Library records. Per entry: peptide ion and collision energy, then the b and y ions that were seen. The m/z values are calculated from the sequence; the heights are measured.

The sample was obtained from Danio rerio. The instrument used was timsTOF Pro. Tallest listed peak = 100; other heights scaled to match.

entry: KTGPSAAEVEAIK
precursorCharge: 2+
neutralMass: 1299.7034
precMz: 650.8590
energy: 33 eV
peaks:
- [260.197, 100, "y2+"]
- [331.234, 91, "y3+"]
- [460.277, 84, "y4+"]
- [542.293, 16, "b6+"]
- [688.388, 48, "y6+"]
- [742.373, 13, "b8+"]
- [759.425, 36, "y7+"]
- [830.462, 15, "y8+"]
- [841.441, 13, "b9+"]
- [917.494, 24, "y9+"]
- [1014.547, 37, "y10+"]
- [1041.521, 30, "b11+"]
- [1071.568, 66, "y11+"]

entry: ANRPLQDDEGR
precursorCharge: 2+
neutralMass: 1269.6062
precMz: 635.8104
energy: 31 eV
peaks:
- [232.140, 44, "y2+"]
- [342.188, 39, "b3+"]
- [361.183, 100, "y3+"]
- [439.241, 19, "b4+"]
- [476.210, 52, "y4+"]
- [552.325, 48, "b5+"]
- [591.237, 8, "y5+"]
- [680.384, 44, "b6+"]
- [719.295, 10, "y6+"]
- [795.411, 28, "b7+"]
- [832.380, 19, "y7+"]
- [910.438, 47, "b8+"]
- [929.432, 40, "y8+"]
- [1039.480, 8, "b9+"]
- [1096.502, 8, "b10+"]

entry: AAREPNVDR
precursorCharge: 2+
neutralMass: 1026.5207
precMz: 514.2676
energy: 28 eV
peaks:
- [299.183, 59, "b3+"]
- [389.214, 28, "y3+"]
- [428.225, 36, "b4+"]
- [503.257, 33, "y4+"]
- [600.310, 100, "y5+"]
- [639.321, 33, "b6+"]
- [729.353, 40, "y6+"]
- [738.389, 30, "b7+"]
- [853.416, 50, "b8+"]

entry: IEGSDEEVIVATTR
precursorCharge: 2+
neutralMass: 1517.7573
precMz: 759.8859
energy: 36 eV
peaks:
- [243.134, 21, "b2+"]
- [276.167, 8, "y2+"]
- [300.155, 74, "b3+"]
- [377.214, 56, "y3+"]
- [387.187, 41, "b4+"]
- [448.251, 100, "y4+"]
- [502.214, 59, "b5+"]
- [547.320, 90, "y5+"]
- [631.257, 10, "b6+"]
- [660.404, 90, "y6+"]
- [759.472, 63, "y7+"]
- [760.300, 28, "b7+"]
- [859.368, 16, "b8+"]
- [888.515, 32, "y8+"]
- [972.452, 18, "b9+"]
- [1017.557, 55, "y9+"]
- [1071.520, 33, "b10+"]
- [1132.584, 11, "y10+"]
- [1219.616, 8, "y11+"]
- [1276.638, 10, "y12+"]

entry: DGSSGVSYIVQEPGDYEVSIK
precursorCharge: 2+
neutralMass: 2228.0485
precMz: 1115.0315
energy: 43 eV
peaks:
- [347.120, 86, "b4+"]
- [347.229, 53, "y3+"]
- [404.141, 100, "b5+"]
- [446.297, 43, "y4+"]
- [503.210, 33, "b6+"]
- [575.340, 60, "y5+"]
- [590.242, 59, "b7+"]
- [738.403, 83, "y6+"]
- [753.305, 71, "b8+"]
- [866.389, 19, "b9+"]
- [965.457, 16, "b10+"]
- [1007.504, 33, "y9+"]
- [1093.516, 66, "b11+"]
- [1136.547, 43, "y10+"]
- [1363.674, 16, "y12+"]
- [1376.633, 43, "b14+"]
- [1476.758, 16, "y13+"]